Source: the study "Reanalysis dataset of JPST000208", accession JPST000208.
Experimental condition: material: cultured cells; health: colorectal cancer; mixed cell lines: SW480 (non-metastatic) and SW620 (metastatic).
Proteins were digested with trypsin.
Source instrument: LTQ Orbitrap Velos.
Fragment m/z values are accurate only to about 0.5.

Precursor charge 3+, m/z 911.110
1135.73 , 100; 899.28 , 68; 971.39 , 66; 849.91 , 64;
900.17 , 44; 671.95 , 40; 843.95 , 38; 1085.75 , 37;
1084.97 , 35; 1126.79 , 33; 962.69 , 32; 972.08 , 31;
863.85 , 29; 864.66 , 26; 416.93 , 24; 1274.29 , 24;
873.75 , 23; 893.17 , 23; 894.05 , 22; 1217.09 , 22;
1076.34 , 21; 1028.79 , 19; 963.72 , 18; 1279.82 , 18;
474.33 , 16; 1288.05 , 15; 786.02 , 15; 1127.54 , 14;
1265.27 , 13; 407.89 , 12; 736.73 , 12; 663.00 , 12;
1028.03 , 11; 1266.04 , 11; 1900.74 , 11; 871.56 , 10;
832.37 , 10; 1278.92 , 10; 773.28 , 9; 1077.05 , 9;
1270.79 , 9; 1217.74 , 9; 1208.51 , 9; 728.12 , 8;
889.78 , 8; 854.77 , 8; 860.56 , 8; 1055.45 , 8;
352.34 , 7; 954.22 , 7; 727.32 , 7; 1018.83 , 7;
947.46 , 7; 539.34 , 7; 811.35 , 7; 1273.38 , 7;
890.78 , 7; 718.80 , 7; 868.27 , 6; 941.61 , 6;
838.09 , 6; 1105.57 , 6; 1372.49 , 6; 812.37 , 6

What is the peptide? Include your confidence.
LANYTNLSQGVVEHEEDEESRRR
Conf.: confident

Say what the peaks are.
352.34 y5++; 416.93 y6++; 474.33 y7++; 671.95 y10++; 727.32 y11-H2O++; 736.73 y11++; 773.28 b7-NH3; 786.02 y12++; 832.37 y6; 843.95 y21-H2O+++; 849.91 y21+++; 854.77 y14-H2O++; 860.56 b8-NH3; 863.85 y14++; 873.75 y22+++; 893.17 b16++; 941.61 b17-H2O++; 947.46 y7; 962.69 y16-H2O++; 971.39 y16++; 1028.03 y17++; 1076.34 y8 or y18-H2O++; 1084.97 y18++; 1126.79 y19-H2O++; 1135.73 y19++; 1217.09 y20++; 1265.27 y21-H2O++; 1274.29 y21++; 1278.92 b22++

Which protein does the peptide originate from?
Solute carrier family 12 member 7 (SLC12A7, Q9Y666), residues 89 to 111.

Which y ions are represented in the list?
y5, y6, y7, y10, y11, y12, y14, y16, y17, y18, y19, y20, y21 and y22.